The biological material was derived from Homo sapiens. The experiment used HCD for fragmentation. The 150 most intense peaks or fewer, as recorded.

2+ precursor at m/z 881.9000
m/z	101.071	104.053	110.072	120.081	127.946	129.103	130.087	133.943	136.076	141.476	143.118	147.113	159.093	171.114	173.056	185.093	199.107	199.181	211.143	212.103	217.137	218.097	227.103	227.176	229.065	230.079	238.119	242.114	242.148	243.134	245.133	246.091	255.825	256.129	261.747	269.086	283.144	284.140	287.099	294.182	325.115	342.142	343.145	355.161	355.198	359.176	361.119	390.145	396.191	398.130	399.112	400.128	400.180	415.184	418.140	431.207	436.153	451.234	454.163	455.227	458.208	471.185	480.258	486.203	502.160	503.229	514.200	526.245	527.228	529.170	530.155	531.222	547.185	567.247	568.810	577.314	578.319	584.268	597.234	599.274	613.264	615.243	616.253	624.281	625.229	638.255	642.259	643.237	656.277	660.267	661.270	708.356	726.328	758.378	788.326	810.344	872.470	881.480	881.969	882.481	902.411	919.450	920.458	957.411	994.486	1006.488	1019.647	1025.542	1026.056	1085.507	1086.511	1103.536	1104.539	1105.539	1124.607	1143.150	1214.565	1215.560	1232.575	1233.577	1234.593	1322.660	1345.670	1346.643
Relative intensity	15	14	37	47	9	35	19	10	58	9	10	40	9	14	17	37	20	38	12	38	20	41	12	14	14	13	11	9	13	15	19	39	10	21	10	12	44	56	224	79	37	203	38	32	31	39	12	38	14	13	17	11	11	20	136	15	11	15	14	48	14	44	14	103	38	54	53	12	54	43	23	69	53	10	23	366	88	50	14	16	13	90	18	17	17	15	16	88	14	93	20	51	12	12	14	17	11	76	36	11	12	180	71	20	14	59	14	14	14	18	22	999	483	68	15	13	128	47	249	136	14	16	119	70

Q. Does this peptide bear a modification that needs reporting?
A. None.

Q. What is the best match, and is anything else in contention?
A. GDNMLEPSPNMPWFK
How sure: 99%

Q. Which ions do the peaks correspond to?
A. y1 = 147.113; y2 = 294.182; y3 = 480.258; y4 = 577.314; y5 = 708.356; y7 = 919.450; y8 = 1006.488; y9 = 1103.536; y10 = 1232.575; y11 = 1345.670; b2 = 173.056; b3 = 287.099; b4 = 418.140; b5 = 531.222; b6 = 660.267; y1-H2O = 129.103; y1-NH3 = 130.087; y9-NH3 = 1086.511; y10-H2O = 1214.565; b3-H2O = 269.086; b4-H2O = 400.128; b5-NH3 = 514.200; b6-H2O = 642.259; b6-NH3 = 643.237; a4 = 390.145; a5 = 503.229; int PS = 185.093; int EP-CO = 199.107; int PN = 212.103; int ML-CO = 217.137; int NM-CO = 218.097; int EP = 227.103; int DN = 230.079; int LE = 243.134; int ML = 245.133; int NM = 246.091; int PW = 284.140; int PNM = 343.145; int NML = 359.176; int DNM = 361.119; int PSPN = 396.191; int PWF = 431.207; int PSPNM = 527.228; int PSPNMP = 624.281; imm M = 104.053; imm F = 120.081; imm W = 159.093; y4 M+1 = 578.319; b6 M+1 = 661.270; y7 M+1 = 920.458; y9 M+1 = 1104.539; y9 M+2 = 1105.539; y10-H2O M+1 = 1215.560; y10 M+1 = 1233.577

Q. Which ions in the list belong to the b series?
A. b2, b3, b4, b5 and b6.

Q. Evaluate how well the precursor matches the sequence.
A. The theoretical value, m/z 881.9000, yields a relative error of 0.0 ppm.

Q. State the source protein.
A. Elongation factor 1-alpha 2 (EEF1A2, Q05639), residues 198 to 212.

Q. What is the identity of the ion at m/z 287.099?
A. The peak at m/z 287.099 belongs to b3, i.e. the first 3 residues (GDN), charge 1+.